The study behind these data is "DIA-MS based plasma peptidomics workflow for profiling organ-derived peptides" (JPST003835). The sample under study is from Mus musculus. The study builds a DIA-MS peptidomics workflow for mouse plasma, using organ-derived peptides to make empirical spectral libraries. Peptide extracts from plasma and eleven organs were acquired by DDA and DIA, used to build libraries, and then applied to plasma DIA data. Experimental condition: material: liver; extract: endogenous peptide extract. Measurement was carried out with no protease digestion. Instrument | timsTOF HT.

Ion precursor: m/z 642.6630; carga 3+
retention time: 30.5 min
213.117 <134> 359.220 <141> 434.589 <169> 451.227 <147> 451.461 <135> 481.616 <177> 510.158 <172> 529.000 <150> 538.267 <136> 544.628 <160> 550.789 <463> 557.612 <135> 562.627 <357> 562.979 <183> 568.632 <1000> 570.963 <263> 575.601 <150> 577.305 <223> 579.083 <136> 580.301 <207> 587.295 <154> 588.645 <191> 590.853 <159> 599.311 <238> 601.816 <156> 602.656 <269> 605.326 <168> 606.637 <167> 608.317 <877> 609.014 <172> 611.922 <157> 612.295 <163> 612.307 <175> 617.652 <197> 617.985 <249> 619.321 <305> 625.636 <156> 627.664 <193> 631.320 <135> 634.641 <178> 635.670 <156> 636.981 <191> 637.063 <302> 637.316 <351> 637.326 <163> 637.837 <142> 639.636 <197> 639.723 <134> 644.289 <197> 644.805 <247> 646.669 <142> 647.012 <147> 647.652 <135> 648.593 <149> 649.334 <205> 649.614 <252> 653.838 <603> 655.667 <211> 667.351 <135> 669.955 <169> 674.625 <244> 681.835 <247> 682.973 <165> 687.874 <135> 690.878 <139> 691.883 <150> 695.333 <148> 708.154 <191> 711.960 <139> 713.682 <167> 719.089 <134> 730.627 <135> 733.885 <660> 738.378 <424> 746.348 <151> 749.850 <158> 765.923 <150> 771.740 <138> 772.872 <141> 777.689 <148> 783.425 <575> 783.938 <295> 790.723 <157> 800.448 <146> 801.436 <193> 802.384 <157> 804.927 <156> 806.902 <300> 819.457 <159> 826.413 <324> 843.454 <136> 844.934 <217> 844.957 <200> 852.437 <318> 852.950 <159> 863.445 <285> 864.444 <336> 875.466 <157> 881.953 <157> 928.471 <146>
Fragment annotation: b4+ at 451.227, b9++ at 550.789, b10++ at 599.311, precursor-NH3+++ at 636.981, precursor-NH3+++ isotope at 637.316, y11++ at 681.835, y12++ at 738.378, b7+ at 800.448, y13++ at 806.902, y7+ at 826.413, b14++ at 852.437, y14++ at 863.445
Peptide candidates:
1. AELHLVHWNPKYNTFG [90%]
Mods: none
Calculated mass: 1924.9584 Da
Error: +4.5 ppm
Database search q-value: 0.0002
Protein match: Carbonic anhydrase 3 (Ca3, P16015)
Residues: 116-131
Observed mass: 1924.967 Da
Order taken from the database: A1-E2, V6-H7, W8-N9, K11-T14, F15-G16